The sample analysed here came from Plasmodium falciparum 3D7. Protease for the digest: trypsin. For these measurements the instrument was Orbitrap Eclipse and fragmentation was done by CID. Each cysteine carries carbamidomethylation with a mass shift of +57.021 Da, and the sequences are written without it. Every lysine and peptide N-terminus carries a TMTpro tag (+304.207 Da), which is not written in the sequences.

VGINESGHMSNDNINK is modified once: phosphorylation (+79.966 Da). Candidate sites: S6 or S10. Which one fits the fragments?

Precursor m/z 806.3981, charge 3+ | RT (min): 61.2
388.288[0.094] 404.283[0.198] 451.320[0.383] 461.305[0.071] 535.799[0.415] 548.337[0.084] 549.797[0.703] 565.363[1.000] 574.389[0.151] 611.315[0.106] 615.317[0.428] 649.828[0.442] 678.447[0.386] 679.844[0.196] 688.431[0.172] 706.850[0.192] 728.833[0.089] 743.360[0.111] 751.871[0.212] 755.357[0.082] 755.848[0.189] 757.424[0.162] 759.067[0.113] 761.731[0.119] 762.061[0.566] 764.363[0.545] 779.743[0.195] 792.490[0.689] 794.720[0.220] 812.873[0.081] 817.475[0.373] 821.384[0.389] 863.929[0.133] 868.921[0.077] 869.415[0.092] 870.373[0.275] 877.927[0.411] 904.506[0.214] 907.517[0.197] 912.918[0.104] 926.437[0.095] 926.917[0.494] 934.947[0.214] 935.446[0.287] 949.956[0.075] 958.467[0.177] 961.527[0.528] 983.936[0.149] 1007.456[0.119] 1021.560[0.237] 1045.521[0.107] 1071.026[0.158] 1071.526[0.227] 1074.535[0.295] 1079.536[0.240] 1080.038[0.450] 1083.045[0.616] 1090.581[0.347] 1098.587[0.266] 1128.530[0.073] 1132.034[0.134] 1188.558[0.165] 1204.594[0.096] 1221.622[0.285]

The ions b8^2 at 549.797, b9^2 at 615.317 and b7 at 961.527 fit S10 and not S6. VGINESGHMS[Phospho]NDNINK, with S10 as the site.

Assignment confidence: very high
Fragment assignments: y2 = 565.363; b8^2 = 549.797; y4 = 792.490; b12-H3PO4^2 = 764.363; b7 = 961.527; b14^2 = 926.917; b10-H3PO4^2 = 649.828; b9^2 = 615.317; b14-H3PO4^2 = 877.927; b13-H3PO4^2 = 821.384; y3 = 678.447; y1 = 451.320; b5 = 817.475; y7-H3PO4 = 1090.581; b15-H3PO4^2 13C = 935.446; y8-H3PO4 = 1221.622; b13^2 = 870.373; b8 = 1098.587; y6 = 1021.560; b6 = 904.506; b15-H3PO4^2 = 934.947; y11-H3PO4^2 = 751.871; b1 = 404.283; y5 = 907.517; y9-H3PO4^2 = 679.844; b11-H3PO4^2 = 706.850; y15-H3PO4^2 = 958.467; b4 = 688.431; y7 = 1188.558; b3 = 574.389; b15^2 = 983.936; y15^2 = 1007.456; y8-H3PO4^2 = 611.315; y9^2 = 728.833; y2-NH3 = 548.337; b2 = 461.305